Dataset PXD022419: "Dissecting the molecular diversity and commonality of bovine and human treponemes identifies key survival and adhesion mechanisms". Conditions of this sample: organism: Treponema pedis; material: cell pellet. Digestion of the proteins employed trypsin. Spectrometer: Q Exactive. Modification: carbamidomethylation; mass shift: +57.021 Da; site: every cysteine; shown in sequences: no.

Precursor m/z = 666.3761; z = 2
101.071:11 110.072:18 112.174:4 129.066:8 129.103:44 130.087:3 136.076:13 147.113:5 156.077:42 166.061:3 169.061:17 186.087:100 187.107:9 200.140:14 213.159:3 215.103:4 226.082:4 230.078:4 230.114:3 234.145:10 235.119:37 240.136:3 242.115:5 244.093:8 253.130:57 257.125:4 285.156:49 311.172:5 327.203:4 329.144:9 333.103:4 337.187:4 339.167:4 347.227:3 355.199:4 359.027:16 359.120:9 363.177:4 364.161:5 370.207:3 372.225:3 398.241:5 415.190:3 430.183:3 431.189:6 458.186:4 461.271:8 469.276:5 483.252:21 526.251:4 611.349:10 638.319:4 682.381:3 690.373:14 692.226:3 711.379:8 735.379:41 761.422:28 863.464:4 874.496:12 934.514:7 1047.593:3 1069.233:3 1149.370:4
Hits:
#1 GQVLAKPGSIQPH: almost certain
Mods: none
Intensity explained: 57%
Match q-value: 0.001
Neutral mass: 1330.738 Da
Order taken from the database: G1-Q2, G8-Q11
Peaks accounted for:
mz,ion
156.077,y1 +H
253.130,y2 +P
638.319,y6
735.379,y7 +P
934.514,y9 +AK
1047.593,y10 +L
186.087,b2 +GQ
285.156,b3 +V
398.241,b4 +L
469.276,b5 +A
235.119,y2-H2O
363.177,y3-H2O
364.161,y3-NH3
169.061,b2-NH3
200.140,int. AK
213.159,int. VL
242.115,int. PGS
355.199,int. PGSI
370.207,int. KPGS
101.071,immonium Q
110.072,immonium H